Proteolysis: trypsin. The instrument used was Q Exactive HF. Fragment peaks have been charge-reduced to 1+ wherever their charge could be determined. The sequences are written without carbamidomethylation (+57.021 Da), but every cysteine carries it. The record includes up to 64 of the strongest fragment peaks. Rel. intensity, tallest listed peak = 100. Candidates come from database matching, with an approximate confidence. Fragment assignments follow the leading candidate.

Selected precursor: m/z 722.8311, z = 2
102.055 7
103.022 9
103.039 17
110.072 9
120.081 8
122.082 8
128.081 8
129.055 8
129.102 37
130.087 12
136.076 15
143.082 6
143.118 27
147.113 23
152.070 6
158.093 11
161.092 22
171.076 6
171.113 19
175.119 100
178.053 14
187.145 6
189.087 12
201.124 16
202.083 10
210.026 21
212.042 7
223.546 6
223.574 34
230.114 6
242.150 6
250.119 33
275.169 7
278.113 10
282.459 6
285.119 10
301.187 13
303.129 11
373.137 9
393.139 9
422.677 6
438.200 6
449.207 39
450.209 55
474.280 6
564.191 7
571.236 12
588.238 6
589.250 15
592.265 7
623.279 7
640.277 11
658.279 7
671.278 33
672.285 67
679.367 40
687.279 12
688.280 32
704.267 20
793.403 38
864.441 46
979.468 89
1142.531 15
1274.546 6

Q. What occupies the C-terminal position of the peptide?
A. K = lysine.

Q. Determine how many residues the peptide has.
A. The peptide has 14 residues.

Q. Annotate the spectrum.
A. 147.113 = y1 | 679.367 = y7 | 793.403 = y8 | 864.441 = y9 | 979.468 = y10 | 1142.531 = y11 | 189.087 = b2 | 303.129 = b3 | 129.102 = y1-H2O | 130.087 = y1-NH3 | 171.076 = b2-H2O | 285.119 = b3-H2O | 564.191 = b5-NH3 | 161.092 = a2 | 393.139 = int NYD | 136.076 = imm. Y

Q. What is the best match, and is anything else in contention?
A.
1. TSNYDANGSSSTIK (0.99)

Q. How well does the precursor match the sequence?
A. The deviation from the calculated m/z of 722.8312 is -0.1 ppm.

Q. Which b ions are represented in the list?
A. b2 and b3.

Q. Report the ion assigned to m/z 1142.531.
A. The peak at m/z 1142.531 comes from y11, that is, the last 11 residues (YDANGSSSTIK), charge 1+.